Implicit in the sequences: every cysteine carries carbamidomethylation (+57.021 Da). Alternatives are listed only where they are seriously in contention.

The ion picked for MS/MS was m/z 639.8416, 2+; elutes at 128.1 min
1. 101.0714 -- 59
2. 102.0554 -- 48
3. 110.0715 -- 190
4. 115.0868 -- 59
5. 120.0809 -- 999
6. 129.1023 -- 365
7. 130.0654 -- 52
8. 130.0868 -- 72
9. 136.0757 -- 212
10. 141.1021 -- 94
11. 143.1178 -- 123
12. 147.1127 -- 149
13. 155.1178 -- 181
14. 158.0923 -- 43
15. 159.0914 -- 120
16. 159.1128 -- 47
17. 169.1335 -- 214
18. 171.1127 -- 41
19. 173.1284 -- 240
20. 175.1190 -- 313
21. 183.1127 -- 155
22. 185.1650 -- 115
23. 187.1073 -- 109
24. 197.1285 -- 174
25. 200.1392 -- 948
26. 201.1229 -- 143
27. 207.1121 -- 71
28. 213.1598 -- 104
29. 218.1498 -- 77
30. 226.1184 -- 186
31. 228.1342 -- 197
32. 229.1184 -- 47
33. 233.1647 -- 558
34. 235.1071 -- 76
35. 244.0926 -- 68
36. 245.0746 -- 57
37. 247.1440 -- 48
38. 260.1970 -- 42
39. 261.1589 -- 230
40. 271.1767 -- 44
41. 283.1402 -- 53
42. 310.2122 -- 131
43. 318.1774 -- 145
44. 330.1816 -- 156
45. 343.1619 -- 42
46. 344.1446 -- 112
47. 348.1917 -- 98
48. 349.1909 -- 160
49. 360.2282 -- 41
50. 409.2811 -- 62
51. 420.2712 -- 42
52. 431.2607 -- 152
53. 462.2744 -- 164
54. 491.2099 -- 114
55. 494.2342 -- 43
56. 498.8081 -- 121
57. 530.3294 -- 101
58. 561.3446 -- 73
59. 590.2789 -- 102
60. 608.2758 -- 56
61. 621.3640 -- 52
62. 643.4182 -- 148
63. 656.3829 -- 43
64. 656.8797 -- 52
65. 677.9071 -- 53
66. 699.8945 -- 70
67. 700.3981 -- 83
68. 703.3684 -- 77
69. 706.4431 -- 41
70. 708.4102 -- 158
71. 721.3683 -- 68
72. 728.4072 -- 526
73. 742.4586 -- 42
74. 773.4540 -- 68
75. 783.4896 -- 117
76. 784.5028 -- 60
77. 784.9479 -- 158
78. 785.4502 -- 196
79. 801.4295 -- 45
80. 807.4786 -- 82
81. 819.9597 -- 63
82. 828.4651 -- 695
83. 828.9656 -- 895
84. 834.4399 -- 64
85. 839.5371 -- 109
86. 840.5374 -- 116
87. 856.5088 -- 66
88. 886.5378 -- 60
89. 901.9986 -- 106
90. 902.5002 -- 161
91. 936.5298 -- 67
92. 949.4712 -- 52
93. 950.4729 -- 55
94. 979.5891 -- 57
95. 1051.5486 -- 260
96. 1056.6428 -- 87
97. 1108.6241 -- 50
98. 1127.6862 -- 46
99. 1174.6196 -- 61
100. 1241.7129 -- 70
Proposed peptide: NIDEVFVLMAK (0.99)
Formula: C58H95N13O17S
Calculated monoisotopic mass: 1277.6690 Da
Precursor mass error: -0.2 ppm
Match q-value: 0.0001
Taxon: Mus musculus
Neutral mass: 1277.669 Da
Order not shown by the fragments: N1-I2
Annotated peaks:
ion	m/z
immonium F	120.0809
a2	200.1392
y1-H2O	129.1023
y9	1051.5486
b2	228.1342
y4	462.2744
y3	349.1909
y6	708.4102
y1	147.1127
y2-NH3	201.1229
int DEVF	491.2099
int DEV	344.1446
y7	807.4786
y2	218.1498
y5	561.3446
y1-NH3	130.0868
y8	936.5298
immonium E	102.0554
b3	343.1619
int FVL	360.2282
Probable second peptide in the scan: NELHNLLDKPQLQGIPVLVLGNK [z=4] - b2 244.0926, y3 318.1774, y4 431.2607, b4 494.2342, y5 530.3294, b5 608.2758, y6 643.4182, y8 839.5371, b8 949.4712, b10 1174.6196

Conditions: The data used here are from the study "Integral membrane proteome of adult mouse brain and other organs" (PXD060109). Sample source (organism): Mus musculus. Experimental condition: genotype: wild type; material: intestine; extract: integral membrane fraction (carbonate-extracted); time: adult. Protein digestion was performed with trypsin.